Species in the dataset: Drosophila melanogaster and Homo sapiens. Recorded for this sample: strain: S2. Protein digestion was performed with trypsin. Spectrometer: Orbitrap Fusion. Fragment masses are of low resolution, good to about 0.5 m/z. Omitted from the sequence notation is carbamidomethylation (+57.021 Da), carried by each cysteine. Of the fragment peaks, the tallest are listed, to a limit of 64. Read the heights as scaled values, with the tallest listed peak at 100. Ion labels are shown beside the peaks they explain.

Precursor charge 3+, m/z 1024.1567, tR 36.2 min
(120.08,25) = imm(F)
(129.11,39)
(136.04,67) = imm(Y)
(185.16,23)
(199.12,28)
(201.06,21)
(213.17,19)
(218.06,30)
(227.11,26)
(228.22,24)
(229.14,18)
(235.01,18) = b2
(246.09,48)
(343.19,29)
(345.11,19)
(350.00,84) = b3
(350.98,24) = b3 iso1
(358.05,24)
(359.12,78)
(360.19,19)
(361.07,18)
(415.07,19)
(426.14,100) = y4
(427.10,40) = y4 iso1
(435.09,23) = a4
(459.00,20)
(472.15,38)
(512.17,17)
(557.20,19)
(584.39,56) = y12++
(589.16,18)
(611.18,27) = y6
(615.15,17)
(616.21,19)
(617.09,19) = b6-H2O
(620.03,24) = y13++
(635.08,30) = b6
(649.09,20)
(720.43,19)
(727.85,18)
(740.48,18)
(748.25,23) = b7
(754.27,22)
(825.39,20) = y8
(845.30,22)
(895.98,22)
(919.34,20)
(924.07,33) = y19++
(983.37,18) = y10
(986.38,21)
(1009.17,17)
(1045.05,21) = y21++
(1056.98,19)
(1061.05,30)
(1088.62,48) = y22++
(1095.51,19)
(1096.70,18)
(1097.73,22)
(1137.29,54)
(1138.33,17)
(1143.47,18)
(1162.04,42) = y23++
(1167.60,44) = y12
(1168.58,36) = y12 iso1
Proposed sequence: YADLGDIFSELGDMSMSAPSSATLGKPPGR
Conf.: 90%
PTMs: none; Molecular formula: C132H208N34O46S2; Monoisotopic mass: 3069.4423 Da; Precursor mass error: +1.9 ppm; Intensity explained: 45%; Protein: AT02057p (Sgip1, Q6AWD5); Location: 812-841; Protein's organism: Drosophila melanogaster; Precursor neutral mass: 3069.448 Da; Residues whose order the peaks leave open: Y1-A2, L4-D6, E10-L11, G12-S17, P19-S20, S21-A22, T23-L24, G25-K26, P27-R30